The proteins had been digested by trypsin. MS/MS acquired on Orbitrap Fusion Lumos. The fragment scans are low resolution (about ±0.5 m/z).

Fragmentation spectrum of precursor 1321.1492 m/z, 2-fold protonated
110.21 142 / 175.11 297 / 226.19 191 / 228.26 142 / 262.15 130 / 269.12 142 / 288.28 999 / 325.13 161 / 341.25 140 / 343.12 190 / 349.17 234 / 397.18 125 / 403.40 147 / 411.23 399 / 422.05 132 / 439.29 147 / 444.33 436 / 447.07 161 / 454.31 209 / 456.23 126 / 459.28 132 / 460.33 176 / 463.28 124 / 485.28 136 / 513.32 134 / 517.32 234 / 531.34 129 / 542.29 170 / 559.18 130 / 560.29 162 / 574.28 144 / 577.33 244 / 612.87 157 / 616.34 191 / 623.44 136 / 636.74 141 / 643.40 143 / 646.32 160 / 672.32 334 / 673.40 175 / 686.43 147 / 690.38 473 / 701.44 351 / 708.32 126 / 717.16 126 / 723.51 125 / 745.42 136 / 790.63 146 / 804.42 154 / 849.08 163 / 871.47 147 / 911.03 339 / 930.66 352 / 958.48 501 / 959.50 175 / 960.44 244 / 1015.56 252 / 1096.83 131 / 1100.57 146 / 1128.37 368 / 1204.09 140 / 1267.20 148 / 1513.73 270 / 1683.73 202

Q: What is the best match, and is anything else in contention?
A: SFNLDLMHGLPDQTLEEALNDLR, firm

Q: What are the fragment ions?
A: 110.21 (immonium H); 175.11 (y1); 288.28 (y2); 349.17 (b3); 403.40 (y3); 444.33 (b4-H2O); 517.32 (y4); 560.29 (b5-NH3); 577.33 (b5); 672.32 (b6-H2O); 690.38 (b6); 701.44 (y6); 804.42 (b7-NH3); 911.03 (y16^2); 958.48 (b8); 959.50 (y8); 1015.56 (b9); 1100.57 (a10); 1204.09 (y21^2); 1513.73 (y13)